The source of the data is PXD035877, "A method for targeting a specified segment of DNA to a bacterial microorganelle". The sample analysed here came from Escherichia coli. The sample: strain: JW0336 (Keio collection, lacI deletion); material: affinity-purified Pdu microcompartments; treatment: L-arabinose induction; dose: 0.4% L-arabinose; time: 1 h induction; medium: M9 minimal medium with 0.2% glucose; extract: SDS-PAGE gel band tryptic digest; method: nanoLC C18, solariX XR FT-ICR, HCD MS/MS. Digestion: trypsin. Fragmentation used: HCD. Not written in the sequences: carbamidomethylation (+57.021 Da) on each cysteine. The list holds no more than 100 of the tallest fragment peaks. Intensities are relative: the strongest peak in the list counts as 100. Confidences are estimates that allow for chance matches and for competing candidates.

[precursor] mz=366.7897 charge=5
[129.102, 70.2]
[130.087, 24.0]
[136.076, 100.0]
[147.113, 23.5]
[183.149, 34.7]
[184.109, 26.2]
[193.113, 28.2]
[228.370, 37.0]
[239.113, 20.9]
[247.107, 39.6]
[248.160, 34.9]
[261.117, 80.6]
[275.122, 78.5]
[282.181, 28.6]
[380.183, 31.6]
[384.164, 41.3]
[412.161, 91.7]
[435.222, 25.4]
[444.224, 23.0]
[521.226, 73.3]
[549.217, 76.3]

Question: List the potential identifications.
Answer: [Gln->pyro-Glu]-QYHHPLAIHLDHHTK
ID confidence: confident

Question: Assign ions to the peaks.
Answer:
129.102  y1-H2O
130.087  y1-NH3
136.076  imm. Y
147.113  y1
184.109  y3-H2O 2+
193.113  y3 2+
239.113  internal-HT
247.107  a2
248.160  y2
275.122  internal-HH
282.181  internal-PLA
380.183  b6 2+
384.164  a3
412.161  b3
435.222  y7-H2O 2+
444.224  y7 2+
521.226  a4
549.217  b4

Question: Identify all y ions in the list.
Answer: y1, y2, y3 and y7.

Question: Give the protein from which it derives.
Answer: D-tagatose-1,6-bisphosphate aldolase subunit GatY (gatY, P0C8J6), residues 72 to 86.

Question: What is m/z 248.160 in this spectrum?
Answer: The signal at m/z 248.160 corresponds to y2, namely the last 2 residues (TK), charge 1+.